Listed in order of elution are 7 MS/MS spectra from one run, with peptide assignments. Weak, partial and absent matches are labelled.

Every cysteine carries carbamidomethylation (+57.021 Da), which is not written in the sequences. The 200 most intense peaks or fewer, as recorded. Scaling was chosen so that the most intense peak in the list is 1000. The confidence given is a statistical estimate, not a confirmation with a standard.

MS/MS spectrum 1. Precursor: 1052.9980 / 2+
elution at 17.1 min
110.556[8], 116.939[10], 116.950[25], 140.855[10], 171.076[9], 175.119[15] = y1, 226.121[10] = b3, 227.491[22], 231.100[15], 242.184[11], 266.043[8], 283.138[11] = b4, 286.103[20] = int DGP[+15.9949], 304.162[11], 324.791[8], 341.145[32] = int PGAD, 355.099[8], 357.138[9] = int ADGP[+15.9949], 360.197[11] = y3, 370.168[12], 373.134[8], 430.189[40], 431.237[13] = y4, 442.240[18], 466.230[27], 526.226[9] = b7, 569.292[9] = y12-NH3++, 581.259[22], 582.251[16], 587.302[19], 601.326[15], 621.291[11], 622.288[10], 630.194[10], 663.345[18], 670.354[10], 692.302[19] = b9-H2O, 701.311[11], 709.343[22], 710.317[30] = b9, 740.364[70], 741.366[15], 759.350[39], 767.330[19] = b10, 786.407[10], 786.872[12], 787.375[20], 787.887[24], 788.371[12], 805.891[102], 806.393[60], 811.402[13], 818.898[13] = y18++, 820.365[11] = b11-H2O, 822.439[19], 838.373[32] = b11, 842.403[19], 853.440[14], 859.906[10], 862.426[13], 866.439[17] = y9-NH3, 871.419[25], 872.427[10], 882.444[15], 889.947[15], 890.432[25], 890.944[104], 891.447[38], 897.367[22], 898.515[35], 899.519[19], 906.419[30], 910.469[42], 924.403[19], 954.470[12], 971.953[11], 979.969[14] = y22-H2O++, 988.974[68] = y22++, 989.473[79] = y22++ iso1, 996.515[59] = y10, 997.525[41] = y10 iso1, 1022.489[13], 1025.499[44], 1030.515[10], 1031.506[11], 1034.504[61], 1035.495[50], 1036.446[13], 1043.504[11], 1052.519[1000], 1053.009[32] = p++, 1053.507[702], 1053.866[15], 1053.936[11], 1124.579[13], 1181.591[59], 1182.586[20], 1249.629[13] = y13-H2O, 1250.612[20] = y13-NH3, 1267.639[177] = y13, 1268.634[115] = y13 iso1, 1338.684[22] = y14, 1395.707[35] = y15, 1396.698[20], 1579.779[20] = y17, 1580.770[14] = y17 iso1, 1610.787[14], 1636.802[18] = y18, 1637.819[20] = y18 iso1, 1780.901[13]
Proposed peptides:
#1 GAPGADGP[+15.9949]AGAP[+15.9949]GTP[+15.9949]GPQGIAGQR 65%
#2 GAPGADGP[+15.9949]AGAP[+15.9949]GTPGP[+15.9949]QGIAGQR 5%
The doubt is over which residue is modified.

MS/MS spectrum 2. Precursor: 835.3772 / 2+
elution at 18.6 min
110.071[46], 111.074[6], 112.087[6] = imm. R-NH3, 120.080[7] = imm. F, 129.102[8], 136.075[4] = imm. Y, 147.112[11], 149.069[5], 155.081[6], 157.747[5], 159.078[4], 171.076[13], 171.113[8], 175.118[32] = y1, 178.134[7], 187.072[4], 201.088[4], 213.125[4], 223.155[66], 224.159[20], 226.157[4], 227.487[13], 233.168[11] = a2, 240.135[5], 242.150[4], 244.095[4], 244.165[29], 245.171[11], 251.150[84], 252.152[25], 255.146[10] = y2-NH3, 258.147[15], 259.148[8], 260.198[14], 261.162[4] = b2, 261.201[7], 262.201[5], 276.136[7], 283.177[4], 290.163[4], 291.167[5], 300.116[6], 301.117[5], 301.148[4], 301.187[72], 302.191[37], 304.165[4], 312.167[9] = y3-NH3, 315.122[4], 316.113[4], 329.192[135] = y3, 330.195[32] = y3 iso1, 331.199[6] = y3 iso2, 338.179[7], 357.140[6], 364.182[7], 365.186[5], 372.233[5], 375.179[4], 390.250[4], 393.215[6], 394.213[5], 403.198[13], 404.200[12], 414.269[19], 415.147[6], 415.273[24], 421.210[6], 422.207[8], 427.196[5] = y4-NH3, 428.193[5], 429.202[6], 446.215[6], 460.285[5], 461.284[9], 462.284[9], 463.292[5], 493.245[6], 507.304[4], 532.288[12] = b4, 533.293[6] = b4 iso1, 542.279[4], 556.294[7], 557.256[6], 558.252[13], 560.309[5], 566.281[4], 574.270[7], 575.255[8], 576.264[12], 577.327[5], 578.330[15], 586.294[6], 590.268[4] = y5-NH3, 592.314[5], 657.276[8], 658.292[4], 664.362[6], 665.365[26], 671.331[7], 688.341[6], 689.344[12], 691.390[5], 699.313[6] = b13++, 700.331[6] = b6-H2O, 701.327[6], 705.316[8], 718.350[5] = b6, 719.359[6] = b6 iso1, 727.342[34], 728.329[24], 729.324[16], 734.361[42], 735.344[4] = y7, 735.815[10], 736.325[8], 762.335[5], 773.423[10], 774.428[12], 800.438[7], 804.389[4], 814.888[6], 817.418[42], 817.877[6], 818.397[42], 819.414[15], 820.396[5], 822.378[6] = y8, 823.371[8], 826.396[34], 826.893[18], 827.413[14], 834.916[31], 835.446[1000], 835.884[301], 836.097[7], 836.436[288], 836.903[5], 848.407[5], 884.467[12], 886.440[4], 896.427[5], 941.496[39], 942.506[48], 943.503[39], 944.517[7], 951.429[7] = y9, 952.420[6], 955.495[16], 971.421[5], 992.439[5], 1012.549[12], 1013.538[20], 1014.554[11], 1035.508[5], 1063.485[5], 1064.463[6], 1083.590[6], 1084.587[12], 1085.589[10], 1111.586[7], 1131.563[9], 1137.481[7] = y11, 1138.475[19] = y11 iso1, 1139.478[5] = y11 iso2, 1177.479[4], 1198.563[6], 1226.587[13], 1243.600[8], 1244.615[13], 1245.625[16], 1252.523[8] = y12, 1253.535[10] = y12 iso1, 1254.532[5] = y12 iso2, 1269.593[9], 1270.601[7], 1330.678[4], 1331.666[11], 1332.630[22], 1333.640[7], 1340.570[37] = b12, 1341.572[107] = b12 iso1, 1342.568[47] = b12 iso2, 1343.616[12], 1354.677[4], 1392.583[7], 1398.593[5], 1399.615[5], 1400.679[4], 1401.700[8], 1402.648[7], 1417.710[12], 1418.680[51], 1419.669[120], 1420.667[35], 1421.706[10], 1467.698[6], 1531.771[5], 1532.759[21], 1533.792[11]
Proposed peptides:
#1 IFRDGEESGAYDGPR via the M+1 peak 30%

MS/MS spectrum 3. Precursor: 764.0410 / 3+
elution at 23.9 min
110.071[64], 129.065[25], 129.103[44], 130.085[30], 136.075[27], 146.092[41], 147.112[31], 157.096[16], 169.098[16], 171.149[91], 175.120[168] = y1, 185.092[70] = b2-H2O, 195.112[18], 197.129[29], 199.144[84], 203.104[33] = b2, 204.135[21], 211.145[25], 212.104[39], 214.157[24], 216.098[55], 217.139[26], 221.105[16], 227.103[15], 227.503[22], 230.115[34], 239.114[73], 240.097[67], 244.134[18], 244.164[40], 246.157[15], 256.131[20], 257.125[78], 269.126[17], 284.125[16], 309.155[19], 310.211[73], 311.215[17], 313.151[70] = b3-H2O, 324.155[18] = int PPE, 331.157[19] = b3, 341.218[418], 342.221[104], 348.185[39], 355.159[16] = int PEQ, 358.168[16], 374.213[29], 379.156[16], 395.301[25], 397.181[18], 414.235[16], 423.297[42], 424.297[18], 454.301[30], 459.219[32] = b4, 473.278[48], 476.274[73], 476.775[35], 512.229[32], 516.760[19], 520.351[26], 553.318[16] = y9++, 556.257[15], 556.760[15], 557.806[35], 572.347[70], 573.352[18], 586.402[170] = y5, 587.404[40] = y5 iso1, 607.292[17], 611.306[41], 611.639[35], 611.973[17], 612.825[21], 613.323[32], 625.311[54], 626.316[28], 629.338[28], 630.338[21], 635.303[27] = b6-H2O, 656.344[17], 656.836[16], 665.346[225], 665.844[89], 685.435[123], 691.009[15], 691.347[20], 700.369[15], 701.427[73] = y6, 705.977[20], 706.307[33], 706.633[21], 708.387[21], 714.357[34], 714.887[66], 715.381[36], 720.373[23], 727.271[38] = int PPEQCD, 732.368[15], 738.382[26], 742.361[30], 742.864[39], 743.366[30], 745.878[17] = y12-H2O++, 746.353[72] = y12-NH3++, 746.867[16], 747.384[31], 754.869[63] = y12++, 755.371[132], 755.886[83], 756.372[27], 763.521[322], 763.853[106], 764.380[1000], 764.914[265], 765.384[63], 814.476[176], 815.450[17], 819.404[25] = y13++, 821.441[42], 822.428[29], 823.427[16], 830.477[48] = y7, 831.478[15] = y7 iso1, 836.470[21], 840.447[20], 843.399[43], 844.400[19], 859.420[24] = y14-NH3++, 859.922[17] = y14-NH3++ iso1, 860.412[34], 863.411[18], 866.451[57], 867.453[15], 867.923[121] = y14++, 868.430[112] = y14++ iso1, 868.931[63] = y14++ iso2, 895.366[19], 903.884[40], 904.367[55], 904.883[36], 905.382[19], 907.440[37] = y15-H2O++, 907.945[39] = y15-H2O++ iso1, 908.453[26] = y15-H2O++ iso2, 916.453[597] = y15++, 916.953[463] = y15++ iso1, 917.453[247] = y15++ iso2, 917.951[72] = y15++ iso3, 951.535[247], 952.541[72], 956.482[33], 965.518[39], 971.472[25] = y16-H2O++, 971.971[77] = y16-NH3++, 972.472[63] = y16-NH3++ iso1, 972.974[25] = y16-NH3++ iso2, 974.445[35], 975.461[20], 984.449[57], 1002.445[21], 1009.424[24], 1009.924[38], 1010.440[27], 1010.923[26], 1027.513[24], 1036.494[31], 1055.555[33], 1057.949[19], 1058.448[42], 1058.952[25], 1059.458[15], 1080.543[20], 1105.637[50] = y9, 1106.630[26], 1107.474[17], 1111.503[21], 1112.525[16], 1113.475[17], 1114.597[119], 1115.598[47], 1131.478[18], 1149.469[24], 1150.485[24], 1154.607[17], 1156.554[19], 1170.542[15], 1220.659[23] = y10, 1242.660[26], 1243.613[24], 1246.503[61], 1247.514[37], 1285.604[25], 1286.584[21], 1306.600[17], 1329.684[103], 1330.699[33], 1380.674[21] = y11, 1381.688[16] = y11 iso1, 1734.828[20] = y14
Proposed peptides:
#1 TTQQPPEQCDFKEN[+0.9840]GLLKR 99%

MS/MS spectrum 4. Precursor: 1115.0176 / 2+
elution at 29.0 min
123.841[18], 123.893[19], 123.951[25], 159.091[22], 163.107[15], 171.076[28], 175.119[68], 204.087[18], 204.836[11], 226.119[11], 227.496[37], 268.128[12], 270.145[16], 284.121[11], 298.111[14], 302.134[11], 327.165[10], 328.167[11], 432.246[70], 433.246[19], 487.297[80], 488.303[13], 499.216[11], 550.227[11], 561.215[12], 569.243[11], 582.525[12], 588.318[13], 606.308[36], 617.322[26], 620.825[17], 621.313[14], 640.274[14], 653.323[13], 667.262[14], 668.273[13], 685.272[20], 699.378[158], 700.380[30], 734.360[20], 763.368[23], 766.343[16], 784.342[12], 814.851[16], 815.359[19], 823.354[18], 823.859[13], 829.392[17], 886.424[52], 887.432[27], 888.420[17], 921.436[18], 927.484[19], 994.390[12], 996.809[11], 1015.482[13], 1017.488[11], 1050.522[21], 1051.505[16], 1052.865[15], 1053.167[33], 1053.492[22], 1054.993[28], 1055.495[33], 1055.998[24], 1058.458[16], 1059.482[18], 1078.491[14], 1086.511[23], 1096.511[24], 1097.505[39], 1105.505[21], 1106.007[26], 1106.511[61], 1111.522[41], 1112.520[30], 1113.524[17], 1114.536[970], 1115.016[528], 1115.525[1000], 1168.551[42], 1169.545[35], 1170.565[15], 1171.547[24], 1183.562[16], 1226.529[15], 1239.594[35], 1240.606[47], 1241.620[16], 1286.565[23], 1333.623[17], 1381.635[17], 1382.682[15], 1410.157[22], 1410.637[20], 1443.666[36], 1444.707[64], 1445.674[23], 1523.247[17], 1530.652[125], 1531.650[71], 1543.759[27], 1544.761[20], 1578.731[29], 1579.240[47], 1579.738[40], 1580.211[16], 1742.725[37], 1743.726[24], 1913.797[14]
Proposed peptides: none found

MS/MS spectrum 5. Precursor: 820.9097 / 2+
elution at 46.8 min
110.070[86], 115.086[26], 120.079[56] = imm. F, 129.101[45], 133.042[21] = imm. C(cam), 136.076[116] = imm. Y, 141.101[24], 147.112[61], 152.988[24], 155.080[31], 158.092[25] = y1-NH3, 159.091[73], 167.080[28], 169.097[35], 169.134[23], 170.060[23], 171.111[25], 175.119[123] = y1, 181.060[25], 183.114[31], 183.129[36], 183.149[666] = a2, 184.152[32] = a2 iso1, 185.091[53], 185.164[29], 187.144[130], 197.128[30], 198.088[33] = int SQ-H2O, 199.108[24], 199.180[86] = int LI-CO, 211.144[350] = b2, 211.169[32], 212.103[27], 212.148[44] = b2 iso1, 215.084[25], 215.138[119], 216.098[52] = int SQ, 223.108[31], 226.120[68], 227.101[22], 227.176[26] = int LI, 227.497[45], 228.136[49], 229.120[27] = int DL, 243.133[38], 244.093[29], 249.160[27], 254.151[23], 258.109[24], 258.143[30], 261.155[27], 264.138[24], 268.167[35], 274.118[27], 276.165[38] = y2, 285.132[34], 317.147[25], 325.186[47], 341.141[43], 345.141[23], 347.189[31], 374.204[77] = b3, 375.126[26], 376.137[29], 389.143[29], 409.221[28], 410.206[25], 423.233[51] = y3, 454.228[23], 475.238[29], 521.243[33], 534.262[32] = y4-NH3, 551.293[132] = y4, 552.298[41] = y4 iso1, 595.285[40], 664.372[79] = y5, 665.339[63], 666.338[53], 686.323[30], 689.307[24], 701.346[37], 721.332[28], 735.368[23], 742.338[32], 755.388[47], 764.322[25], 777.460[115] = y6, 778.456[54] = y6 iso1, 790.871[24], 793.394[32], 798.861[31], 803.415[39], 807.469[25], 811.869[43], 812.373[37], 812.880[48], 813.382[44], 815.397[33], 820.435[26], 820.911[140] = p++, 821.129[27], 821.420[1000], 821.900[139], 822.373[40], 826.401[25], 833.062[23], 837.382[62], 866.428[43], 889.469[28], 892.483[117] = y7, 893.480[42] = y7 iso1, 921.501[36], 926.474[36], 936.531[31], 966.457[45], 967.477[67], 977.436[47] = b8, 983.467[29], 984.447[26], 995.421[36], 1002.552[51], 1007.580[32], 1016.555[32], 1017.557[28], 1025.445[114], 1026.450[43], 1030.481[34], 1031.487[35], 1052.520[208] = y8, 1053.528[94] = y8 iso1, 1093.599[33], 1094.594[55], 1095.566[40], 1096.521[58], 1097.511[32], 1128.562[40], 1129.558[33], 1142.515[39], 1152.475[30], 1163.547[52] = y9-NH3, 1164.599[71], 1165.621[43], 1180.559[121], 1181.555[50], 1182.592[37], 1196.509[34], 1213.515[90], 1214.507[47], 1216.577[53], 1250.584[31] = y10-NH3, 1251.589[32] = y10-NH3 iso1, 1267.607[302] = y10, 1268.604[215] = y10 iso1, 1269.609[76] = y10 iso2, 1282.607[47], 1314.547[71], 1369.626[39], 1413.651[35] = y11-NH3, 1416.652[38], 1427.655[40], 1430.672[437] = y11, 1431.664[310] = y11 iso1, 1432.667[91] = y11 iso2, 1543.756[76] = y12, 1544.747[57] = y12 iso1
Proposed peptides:
#1 PIYSQCDLIQFTR 99%

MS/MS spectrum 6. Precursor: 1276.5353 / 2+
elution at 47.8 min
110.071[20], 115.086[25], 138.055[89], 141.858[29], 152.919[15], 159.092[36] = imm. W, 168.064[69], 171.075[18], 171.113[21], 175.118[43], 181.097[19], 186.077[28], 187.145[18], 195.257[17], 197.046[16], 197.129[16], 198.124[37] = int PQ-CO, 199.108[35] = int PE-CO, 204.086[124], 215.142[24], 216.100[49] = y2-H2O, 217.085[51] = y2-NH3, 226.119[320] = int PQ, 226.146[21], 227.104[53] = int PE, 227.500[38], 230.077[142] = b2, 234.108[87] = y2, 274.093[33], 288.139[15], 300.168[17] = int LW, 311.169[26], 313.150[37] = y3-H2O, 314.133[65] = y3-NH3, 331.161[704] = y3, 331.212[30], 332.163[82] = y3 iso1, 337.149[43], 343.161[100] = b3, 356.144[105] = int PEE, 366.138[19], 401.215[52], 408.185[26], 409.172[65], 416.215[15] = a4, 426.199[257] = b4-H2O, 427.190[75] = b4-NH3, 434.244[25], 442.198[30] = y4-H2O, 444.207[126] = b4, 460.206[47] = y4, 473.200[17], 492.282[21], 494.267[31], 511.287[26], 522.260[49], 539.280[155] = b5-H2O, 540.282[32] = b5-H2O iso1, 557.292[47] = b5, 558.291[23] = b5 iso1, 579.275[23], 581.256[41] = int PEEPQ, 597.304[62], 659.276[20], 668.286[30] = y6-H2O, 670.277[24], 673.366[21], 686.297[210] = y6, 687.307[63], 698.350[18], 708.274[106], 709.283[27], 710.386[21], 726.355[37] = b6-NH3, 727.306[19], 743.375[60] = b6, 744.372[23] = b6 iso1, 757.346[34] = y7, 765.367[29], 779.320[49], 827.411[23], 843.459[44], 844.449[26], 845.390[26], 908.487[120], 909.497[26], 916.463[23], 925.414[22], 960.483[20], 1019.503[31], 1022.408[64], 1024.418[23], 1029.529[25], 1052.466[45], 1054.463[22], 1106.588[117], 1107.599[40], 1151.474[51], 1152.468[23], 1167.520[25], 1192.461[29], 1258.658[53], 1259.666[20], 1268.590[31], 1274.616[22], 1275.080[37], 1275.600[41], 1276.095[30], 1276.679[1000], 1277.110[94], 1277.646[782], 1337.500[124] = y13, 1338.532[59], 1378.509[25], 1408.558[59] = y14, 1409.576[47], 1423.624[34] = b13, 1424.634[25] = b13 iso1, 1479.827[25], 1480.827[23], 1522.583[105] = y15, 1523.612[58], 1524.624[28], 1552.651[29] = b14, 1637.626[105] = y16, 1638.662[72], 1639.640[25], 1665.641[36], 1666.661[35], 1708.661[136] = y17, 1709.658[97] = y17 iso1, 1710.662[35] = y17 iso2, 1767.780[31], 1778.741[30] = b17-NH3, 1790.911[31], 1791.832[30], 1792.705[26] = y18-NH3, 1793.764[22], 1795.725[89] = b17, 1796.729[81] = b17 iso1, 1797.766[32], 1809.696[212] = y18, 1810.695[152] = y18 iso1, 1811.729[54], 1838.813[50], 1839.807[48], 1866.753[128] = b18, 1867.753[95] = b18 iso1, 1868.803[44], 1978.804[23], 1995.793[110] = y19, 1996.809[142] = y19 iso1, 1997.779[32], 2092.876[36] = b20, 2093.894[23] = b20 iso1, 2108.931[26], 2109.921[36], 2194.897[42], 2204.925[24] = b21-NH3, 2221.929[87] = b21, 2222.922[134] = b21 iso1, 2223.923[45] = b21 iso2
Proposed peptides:
#1 DNLTLWTADNAGEEGGEAPEEPQS + a sodium ion in place of a proton (+21.982 Da) (site open) 90%

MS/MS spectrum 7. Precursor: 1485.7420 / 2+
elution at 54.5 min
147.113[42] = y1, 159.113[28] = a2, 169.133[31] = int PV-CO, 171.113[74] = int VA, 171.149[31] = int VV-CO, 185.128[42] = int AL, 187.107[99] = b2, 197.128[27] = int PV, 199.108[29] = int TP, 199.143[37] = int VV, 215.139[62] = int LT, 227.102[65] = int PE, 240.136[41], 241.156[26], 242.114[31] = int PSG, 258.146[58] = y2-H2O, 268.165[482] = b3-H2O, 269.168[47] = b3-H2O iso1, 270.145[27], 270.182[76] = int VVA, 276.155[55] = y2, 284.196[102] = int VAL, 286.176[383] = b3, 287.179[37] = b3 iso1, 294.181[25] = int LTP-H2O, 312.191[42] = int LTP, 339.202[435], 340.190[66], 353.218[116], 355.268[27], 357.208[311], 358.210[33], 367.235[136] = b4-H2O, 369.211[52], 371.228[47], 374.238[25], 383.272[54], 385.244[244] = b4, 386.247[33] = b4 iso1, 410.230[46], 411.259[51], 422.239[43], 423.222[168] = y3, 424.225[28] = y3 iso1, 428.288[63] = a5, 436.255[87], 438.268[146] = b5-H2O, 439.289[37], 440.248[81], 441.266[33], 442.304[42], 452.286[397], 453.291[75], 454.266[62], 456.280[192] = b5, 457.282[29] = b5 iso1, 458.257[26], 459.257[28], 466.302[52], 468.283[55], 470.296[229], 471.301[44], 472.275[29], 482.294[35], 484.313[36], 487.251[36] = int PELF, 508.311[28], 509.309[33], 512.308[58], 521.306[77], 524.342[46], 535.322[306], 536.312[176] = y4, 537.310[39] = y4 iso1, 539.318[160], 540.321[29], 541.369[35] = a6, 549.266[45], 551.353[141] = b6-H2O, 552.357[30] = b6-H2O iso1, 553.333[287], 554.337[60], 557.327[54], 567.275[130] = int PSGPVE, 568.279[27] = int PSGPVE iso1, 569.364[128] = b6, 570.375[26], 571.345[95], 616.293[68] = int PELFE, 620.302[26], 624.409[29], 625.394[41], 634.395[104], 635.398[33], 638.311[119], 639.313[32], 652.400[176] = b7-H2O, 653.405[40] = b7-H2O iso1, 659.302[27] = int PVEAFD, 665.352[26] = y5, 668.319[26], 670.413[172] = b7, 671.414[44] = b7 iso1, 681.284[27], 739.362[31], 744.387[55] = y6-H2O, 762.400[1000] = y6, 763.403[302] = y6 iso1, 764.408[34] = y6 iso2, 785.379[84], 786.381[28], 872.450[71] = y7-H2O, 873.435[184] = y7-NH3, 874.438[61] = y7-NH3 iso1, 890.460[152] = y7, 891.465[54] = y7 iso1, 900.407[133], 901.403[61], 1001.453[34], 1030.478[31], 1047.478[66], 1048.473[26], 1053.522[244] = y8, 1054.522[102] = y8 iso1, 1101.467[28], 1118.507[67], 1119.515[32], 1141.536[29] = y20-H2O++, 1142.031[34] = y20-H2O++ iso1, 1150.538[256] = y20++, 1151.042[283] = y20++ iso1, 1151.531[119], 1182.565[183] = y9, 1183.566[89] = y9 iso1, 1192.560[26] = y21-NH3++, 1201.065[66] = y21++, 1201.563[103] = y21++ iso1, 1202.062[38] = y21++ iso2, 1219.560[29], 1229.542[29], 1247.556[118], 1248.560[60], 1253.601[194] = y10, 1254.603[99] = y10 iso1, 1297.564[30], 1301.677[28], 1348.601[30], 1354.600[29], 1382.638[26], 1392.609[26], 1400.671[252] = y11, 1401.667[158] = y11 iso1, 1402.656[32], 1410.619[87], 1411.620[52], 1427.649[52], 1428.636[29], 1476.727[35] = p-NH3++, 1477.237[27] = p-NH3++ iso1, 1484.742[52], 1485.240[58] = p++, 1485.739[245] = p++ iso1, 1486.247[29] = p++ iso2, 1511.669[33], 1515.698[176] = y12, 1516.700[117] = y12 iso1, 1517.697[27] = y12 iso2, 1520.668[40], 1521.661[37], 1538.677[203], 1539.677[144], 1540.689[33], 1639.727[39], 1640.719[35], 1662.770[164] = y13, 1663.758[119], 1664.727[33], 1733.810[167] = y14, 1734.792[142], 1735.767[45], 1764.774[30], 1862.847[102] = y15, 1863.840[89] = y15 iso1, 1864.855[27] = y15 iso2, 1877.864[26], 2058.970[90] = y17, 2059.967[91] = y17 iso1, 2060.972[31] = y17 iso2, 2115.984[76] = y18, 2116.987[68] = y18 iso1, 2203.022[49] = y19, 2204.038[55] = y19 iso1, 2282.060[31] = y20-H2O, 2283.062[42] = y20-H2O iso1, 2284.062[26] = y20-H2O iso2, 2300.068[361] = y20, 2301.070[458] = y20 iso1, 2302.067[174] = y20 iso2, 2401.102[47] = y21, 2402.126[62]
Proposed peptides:
#1 VSVVALTPSGPVEAFDFAEYQPELFEK via the M+1 peak 99%

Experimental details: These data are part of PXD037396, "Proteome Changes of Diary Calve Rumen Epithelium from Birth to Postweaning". Organism(s): Bos taurus. Conditions of this sample: strain: Holstein; material: rumen epithelium. Proteins were proteolysed with trypsin. Instrument: Q Exactive HF; fragmentation: HCD.